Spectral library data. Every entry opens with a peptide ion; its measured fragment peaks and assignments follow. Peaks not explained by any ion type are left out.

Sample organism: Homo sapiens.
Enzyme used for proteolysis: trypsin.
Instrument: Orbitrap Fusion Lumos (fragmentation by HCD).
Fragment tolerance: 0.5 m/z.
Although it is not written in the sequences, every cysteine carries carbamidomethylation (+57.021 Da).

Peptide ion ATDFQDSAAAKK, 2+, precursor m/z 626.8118
129.12 76 y1-18 / 173.13 57 b2 / 270.09 75 b3-18 / 470.35 62 y5-18 / 483.38 54 y9^2 / 540.71 58 y10^2 /
575.18 68 y6 / 591.41 100 y11^2 / 618.06 65 precursor-18^2 / 618.80 61 precursor-17^2 / 690.47 89 y7 / 818.49 58 y8 /
1080.51 73 y10
How sure: 98%